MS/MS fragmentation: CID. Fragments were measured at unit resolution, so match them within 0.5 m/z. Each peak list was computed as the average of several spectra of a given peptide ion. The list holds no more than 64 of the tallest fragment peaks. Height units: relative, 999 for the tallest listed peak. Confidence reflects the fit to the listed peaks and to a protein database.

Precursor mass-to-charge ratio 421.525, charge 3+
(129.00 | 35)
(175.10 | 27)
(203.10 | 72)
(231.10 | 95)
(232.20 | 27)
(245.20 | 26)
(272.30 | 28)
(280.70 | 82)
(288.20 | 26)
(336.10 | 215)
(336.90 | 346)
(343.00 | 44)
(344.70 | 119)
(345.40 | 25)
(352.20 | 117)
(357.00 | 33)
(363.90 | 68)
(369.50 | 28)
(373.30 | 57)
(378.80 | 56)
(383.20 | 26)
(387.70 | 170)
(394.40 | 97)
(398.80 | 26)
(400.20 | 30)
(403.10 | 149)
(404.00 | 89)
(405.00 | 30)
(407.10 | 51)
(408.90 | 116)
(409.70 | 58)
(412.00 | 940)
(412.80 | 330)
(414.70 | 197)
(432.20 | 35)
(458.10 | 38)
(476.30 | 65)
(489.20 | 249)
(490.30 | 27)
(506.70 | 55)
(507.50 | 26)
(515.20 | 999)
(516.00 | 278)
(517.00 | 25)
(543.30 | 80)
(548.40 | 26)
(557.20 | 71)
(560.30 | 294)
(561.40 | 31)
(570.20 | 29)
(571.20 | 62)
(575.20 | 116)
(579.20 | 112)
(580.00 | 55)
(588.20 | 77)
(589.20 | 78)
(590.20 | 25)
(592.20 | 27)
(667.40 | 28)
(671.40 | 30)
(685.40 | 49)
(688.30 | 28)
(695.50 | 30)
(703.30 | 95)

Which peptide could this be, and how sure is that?
SGSDEVQAGQER
Match confidence: confident

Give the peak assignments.
560.30 y_5; 489.20 y_4; 387.70 b_8 2+; 344.70 y_6 2+; 352.20 b_7 2+; 575.20 b_6; 394.40 y_7 2+; 703.30 b_7; 280.70 y_5 2+; 543.30 y_5-NH3; 476.30 b_5; 432.20 y_3; 561.40 y_5 isotope; 688.30 y_6; 175.10 y_1; 490.30 y_4 isotope